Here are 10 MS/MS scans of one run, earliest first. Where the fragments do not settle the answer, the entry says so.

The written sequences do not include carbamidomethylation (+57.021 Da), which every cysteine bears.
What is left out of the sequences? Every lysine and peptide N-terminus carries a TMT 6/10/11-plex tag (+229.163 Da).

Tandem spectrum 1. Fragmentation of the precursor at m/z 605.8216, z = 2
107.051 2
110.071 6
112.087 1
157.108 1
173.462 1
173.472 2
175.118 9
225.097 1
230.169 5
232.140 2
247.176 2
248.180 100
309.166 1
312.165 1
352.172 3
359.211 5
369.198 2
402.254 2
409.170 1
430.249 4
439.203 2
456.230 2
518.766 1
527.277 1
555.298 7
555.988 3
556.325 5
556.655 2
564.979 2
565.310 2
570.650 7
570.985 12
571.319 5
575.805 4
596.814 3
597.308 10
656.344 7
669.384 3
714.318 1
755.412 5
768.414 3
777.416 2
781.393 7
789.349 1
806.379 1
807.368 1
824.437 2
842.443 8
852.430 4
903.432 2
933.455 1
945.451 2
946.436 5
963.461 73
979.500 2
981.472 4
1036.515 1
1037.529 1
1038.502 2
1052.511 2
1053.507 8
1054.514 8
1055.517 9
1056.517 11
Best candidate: unknown
Precursor neutral mass: 1209.629 Da

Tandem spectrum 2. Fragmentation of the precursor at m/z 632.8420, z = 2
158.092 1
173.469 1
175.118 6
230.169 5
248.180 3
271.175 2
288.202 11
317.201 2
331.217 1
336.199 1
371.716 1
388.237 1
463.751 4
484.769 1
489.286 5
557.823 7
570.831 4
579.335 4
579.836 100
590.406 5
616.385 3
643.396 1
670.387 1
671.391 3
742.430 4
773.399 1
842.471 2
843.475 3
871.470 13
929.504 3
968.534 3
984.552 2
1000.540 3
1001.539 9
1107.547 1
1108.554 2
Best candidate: QSQAEFVAR (low, 45%); or SAELM[Oxidation]AELR (very low, 15%); or something else (low, 40%)
More than one sequence is compatible with the scan.
Precursor neutral mass: 1263.669 Da
Identified fragments for the leading candidate: 175.118 y1+; 773.399 b5+; 158.092 y1-NH3+; 1001.539 b7-H2O+; 230.169 cleaved tag

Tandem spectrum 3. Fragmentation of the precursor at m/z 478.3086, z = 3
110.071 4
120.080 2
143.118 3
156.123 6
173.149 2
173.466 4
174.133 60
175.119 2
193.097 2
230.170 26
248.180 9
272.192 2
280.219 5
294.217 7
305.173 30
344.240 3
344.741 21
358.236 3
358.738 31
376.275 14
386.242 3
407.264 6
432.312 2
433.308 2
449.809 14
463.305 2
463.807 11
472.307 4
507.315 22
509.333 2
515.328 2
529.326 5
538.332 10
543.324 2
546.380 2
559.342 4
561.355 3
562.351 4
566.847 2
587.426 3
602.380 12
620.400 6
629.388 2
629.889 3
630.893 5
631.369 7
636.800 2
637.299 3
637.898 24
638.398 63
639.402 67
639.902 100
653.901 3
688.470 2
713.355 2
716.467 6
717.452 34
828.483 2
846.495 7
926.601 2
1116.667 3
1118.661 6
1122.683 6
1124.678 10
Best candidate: no reliable match
Precursor neutral mass: 1431.904 Da

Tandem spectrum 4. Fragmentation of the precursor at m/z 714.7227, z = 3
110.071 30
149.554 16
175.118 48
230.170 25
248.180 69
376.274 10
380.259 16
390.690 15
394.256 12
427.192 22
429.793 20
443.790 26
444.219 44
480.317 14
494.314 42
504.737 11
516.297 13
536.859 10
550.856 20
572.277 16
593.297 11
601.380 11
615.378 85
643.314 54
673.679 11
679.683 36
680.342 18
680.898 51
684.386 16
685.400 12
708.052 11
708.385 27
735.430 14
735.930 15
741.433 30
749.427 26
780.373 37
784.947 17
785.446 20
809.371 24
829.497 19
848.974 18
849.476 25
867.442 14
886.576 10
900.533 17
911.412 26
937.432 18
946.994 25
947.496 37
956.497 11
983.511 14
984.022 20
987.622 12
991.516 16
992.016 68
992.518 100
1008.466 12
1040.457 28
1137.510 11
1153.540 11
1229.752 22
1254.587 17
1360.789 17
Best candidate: unassigned
Precursor neutral mass: 2141.146 Da

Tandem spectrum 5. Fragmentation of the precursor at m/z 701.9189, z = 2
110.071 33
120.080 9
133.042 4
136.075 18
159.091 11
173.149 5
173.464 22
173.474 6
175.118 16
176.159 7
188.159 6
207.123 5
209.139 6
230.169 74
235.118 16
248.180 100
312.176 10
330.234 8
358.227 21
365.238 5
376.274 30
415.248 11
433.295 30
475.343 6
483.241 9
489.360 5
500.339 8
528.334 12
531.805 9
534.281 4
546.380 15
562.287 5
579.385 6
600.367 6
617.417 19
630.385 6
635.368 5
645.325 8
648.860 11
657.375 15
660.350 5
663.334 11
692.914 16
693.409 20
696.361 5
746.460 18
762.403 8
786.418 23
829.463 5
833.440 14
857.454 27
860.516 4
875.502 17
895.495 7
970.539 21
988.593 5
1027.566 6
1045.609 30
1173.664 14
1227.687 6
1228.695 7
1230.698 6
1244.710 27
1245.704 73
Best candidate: unassigned
Precursor neutral mass: 1401.823 Da

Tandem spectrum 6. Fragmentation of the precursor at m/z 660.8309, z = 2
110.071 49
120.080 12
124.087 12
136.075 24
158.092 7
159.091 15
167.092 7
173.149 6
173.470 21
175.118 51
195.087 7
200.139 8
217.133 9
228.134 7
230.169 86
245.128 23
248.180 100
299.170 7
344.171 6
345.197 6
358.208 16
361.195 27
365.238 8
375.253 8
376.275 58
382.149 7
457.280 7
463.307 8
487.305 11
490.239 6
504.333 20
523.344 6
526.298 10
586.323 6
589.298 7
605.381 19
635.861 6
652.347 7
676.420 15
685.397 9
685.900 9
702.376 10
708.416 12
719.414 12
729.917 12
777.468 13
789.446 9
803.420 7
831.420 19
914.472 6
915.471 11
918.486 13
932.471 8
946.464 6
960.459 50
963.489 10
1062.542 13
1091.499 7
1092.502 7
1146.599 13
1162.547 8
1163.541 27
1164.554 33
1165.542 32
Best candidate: MGGGGLEEWR (medium, 80%); or something else (very low, 20%)
Precursor neutral mass: 1319.647 Da
Identified fragments: 175.118 y1+; 361.195 y2+; 490.239 y3+; 589.298 b5+; 702.376 b6+; 831.420 b7+; 960.459 b8+; 158.092 y1-NH3+; 344.171 y2-NH3+; 803.420 a7+; 932.471 a8+; 159.091 Imm-W; 230.169 cleaved tag

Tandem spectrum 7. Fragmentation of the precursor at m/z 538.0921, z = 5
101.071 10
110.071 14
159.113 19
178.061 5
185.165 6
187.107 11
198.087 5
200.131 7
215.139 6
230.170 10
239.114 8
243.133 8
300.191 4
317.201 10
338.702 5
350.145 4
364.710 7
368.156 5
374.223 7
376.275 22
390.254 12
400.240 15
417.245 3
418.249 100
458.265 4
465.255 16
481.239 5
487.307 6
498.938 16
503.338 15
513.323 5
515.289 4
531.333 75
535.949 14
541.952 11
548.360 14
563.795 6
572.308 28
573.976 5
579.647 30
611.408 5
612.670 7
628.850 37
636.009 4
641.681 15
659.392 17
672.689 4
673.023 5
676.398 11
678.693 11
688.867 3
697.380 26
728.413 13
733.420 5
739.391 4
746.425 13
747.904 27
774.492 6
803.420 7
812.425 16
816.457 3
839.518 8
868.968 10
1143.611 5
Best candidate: no confident match
Precursor neutral mass: 2685.424 Da

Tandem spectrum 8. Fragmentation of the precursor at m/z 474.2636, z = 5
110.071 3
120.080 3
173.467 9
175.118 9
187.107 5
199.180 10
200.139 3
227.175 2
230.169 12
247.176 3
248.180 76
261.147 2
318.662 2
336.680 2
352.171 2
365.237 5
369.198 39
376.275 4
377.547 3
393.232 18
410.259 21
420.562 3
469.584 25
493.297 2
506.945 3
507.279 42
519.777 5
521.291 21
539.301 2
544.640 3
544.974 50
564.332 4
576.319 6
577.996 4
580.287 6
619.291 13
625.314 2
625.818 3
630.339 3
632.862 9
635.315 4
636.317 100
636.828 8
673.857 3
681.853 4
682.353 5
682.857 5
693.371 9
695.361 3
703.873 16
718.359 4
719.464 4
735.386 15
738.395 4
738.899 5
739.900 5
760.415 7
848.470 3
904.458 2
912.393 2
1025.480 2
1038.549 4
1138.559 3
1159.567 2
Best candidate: not identified
Precursor neutral mass: 2366.282 Da

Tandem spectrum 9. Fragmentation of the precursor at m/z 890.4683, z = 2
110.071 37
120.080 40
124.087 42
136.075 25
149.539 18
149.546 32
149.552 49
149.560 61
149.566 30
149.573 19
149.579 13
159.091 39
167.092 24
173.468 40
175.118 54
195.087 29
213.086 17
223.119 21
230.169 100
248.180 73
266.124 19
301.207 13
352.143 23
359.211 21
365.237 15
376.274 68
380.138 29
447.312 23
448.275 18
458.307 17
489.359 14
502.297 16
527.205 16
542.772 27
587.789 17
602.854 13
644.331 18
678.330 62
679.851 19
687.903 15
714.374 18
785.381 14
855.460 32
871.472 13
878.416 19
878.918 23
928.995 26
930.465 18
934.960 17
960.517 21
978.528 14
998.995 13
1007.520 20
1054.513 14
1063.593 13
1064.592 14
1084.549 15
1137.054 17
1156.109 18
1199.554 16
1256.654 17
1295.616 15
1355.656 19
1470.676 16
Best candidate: not identified
Precursor neutral mass: 1778.922 Da

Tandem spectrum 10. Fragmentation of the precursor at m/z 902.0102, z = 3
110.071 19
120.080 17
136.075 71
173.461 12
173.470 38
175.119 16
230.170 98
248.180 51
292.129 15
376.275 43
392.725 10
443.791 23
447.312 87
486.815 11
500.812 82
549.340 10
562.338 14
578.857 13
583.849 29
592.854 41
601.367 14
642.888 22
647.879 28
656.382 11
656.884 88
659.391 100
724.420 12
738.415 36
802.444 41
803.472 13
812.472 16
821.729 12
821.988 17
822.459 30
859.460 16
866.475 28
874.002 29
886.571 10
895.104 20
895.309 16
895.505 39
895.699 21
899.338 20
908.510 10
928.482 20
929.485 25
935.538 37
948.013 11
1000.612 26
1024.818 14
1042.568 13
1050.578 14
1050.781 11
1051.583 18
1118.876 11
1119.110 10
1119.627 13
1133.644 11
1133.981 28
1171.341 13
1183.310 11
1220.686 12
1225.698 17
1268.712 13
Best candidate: no peptide assigned
Precursor neutral mass: 2703.009 Da

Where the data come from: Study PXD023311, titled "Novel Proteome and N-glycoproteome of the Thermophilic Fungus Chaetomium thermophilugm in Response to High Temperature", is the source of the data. This one is from Thermochaetoides thermophila. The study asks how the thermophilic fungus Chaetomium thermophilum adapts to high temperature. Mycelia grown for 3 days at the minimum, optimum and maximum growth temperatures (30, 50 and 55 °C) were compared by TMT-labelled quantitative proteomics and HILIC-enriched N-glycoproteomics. The sample: strain: CGMCC 3.17990; material: mycelium; medium: CCM medium; time: 3 days growth; temperature: 30, 50 and 55 °C mixed in one TMT set; fraction: 14. Protease used: trypsin. Note that the data were acquired on Q Exactive Plus with HCD fragmentation.